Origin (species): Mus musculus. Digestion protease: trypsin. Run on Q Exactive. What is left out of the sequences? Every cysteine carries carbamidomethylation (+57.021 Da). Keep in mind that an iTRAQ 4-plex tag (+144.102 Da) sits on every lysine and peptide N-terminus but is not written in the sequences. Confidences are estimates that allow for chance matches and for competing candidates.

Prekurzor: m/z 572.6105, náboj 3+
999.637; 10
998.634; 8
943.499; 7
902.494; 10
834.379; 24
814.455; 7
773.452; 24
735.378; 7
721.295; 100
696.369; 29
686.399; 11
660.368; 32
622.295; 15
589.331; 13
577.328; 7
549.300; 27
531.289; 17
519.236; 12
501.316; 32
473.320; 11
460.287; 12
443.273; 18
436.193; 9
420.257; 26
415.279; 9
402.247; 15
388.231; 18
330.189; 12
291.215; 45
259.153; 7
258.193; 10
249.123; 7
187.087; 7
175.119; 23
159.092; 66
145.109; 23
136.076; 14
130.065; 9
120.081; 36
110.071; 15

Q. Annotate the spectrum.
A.
- y(1) +K, 291.215
- y(2) +E, 420.257
- y(3) +E, 549.300
- y(4) +F, 696.369
- b(3) +MNE, 519.236
- b(5) +SD, 721.295
- b(6) +I, 834.379
- y(2)-H2O, 402.247
- y(3)-H2O, 531.289
- Imm-F, 120.081
- Imm-W, 159.092
- cleaved tag, 145.109

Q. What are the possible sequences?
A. MNESDIWFEEK
Confidence: 99%
Not ruled out: none close

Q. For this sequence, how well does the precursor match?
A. The deviation from the calculated m/z of 572.6111 is -1.1 ppm.

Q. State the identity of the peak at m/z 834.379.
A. The annotation at m/z 834.379 is b(6), which stands for the first 6 residues (MNESDI), charge 1+.

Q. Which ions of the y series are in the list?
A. y1, y2, y3 and y4.